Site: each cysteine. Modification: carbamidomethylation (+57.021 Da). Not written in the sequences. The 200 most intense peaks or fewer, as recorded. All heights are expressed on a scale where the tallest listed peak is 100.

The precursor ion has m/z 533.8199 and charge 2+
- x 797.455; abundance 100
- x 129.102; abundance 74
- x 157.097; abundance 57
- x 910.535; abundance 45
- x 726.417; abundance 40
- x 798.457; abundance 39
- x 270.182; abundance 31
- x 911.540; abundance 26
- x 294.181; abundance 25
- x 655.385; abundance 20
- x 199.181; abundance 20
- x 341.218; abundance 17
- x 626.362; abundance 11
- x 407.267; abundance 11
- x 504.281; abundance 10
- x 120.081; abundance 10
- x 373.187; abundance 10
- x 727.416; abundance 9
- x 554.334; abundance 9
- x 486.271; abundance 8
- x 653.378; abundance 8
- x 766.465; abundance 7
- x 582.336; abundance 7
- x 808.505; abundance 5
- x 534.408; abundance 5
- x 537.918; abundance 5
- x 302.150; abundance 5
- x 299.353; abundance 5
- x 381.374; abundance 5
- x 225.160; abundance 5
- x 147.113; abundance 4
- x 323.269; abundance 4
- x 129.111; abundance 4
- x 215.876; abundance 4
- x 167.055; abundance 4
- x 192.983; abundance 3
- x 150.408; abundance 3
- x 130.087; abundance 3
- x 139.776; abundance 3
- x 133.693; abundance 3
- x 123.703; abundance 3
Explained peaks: 147.11: y1 +K; 294.18: y2 +F; 407.27: y3 +L; 554.33: y4 +F; 655.39: y5 +T; 726.42: y6 +A; 797.46: y7 +A; 910.54: y8 +I; 157.10: b1 +[Carbamyl]-I; 270.18: b2 +I; 341.22: b3 +A; 130.09: y1-NH3; 129.10: a1; 120.08: imm F; 727.42: y6 isotope; 798.46: y7 isotope; 911.54: y8 isotope
Best candidate: [Carbamyl]-IIAATFLFK, probability 99%
Precursor mass error: +2.8 ppm
Share of listed intensity explained: 78%
Backbone bonds with an ion: 8 of 8
Protein match: Isopentenyl-diphosphate Delta-isomerase 1 (IDI1, Q13907)
Organism: Homo sapiens

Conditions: Sample species: Homo sapiens. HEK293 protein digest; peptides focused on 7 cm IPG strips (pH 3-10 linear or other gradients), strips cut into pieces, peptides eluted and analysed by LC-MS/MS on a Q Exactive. Conditions of this sample: run type: fraction series; strain: HEK293; material: cells; dose: 250 µg peptide; fraction: 03. Protein cleavage by trypsin. The fragmentation method was HCD.